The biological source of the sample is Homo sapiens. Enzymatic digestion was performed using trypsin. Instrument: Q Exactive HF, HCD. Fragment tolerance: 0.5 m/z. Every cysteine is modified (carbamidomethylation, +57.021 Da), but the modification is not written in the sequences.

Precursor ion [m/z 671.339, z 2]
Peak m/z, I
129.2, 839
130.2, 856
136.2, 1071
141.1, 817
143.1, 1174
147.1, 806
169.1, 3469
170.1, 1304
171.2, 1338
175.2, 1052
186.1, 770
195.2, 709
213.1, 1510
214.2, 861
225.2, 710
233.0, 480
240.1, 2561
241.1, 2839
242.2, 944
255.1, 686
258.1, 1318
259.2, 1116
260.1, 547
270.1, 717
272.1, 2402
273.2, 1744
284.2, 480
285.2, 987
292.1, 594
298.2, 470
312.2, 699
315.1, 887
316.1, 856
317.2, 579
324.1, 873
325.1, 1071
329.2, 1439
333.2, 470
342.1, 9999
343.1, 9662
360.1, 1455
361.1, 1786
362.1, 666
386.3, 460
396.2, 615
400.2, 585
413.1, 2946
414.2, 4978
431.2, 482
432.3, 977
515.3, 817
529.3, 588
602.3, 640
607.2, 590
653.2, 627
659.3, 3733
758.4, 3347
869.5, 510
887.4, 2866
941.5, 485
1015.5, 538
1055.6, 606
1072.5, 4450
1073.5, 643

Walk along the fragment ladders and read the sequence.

Precursor: m/z 671.339; charge: 2+; neutral mass: 1340.663 Da.

y ladder from the C-terminus, baseline water + proton = 19.018:
y1 175.2: +156.2 = R
y2 272.1: +96.9 = P
y3 329.2: +57.1 = G
y 515.3: +186.1 = a gap (could be W, or A + D, or E + G, or S + V, in either order)
y 602.3: +87.0 = S
y 659.3: +57.0 = G
y 758.4: +99.1 = V
y 887.4: +129.0 = E
y 1015.5: +128.1 = K/Q
y 1072.5: +57.0 = G
From the last y ion to the whole peptide (MH+): 269.2 = a gap (could be L/I + R, in either order)

b-ion series, N-terminus onward, starting at 1.007 (a proton):
b2 171.2: +170.2 = a gap (could be A + V, or G + L/I, in either order)
b3 270.1: +98.9 = V

Reading, N- to C-terminus: [170.2]VG(K/Q)EVGS[186.1]GPR (unresolved stretches are given as masses).

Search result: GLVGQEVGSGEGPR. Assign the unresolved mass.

The gap of 170.2 is GL, calculated 170.106.
The gap of 186.1 is GE, calculated 186.064.
Peptide mass: 1340.668 Da (calculated).

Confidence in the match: very strong
Peak labels: 1072.5 = y11, 659.3 = y7, 758.4 = y8, 887.4 = y9, 272.1 = y2, 329.2 = y3, 171.2 = b2, 143.1 = a2, 175.2 = y1, 515.3 = y5, 270.1 = b3, 312.2 = y3-NH3, 255.1 = y2-NH3, 1073.5 = y11 iso1, 602.3 = y6, 1015.5 = y10, 869.5 = y9-H2O